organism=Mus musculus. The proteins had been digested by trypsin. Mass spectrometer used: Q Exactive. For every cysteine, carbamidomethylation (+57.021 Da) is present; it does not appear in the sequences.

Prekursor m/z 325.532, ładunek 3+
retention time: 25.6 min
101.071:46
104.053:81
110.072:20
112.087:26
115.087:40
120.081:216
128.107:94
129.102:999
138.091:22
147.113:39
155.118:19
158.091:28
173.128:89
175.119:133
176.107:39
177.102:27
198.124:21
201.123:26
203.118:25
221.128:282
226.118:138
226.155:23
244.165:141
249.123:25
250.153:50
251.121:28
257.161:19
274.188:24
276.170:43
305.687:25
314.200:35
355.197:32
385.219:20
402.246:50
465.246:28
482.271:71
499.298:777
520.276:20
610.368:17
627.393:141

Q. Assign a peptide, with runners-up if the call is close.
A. VTFKPQVR [very strong, 99%]

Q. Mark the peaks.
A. immonium Q = 101.071, immonium R-NH3 = 112.087, immonium F = 120.081, y1-NH3 = 158.091, a2 = 173.128, y1 = 175.119, int(PQ-CO) = 198.124, b2 = 201.123, int(TF-CO) = 221.128, int(PQ) = 226.118, int(KP) = 226.155, int(TF) = 249.123, y4(2+) = 250.153, y2-NH3 = 257.161, y2 = 274.188, int(FK) = 276.170, y5-NH3(2+) = 305.687, y5(2+) = 314.200, y3-NH3 = 385.219, y3 = 402.246, y4-NH3 = 482.271, y4 = 499.298, y5-NH3 = 610.368, y5 = 627.393

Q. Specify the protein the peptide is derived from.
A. Caveolae-associated protein 4 (Cavin4, A2AMM0), residues 340 to 347.

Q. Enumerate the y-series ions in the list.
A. y1, y2, y3, y4 and y5.

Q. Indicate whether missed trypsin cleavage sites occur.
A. Missed sites: 0.

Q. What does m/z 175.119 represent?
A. The m/z 175.119 peak is y1, meaning the last residue (R), charge 1+.